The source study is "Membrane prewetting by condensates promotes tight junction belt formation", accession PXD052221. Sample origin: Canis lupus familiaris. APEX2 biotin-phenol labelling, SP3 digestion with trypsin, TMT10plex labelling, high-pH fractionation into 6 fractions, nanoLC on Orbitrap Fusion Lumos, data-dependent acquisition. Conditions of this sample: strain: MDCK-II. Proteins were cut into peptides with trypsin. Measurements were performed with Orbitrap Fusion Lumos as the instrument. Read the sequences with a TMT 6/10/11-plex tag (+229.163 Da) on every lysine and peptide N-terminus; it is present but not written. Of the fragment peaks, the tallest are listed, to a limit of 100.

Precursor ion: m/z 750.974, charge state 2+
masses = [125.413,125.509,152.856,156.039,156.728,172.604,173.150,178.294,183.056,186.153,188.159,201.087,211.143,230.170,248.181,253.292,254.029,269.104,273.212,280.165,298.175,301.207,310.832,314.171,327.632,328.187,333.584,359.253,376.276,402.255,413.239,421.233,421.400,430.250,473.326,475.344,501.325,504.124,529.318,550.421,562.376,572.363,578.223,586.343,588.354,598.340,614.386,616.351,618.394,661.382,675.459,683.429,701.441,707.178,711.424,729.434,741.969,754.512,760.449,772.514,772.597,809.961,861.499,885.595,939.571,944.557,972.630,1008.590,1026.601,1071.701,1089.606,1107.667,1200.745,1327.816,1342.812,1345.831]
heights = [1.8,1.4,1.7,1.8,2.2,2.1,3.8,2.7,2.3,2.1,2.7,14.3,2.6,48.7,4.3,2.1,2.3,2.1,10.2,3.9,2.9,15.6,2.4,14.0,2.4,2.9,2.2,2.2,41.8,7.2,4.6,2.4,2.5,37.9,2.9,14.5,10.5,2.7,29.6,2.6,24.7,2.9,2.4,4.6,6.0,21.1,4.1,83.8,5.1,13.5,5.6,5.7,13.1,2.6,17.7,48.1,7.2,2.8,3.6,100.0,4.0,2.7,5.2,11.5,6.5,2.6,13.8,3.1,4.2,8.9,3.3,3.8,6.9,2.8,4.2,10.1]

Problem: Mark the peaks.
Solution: y1 +K = 376.28 | y2 +V = 475.34 | y3 +S = 562.38 | y4 +L = 675.46 | y5 +P = 772.51 | y6 +I = 885.60 | y7 +S = 972.63 | y8 +V = 1071.70 | y9 +E = 1200.75 | b1 +A = 301.21 | b2 +E = 430.25 | b3 +V = 529.32 | b4 +S = 616.35 | b5 +I = 729.43 | b7 +PL = 939.57 | b8 +S = 1026.60 | y1-NH3 = 359.25 | b4-H2O = 598.34 | b5-H2O = 711.42 | b8-H2O = 1008.59 | b9-H2O = 1107.67 | a1 = 273.21 | a2 = 402.26 | a3 = 501.33 | a4 = 588.35 | a5 = 701.44 | parent-H2O++ = 741.97 | internal IP = 211.14 | internal SIP-H2O = 280.17 | internal SIP = 298.18 | intact tag = 230.17

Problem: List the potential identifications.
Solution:
  AEVSIPLSVK - very high

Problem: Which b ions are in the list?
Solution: b1, b2, b3, b4, b5, b7 and b8.

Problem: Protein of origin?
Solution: Receptor-interacting serine/threonine-protein kinase 1 (A0A8C0YUQ7), residues 316 to 325; the same sequence is also encoded elsewhere (other genes: 2).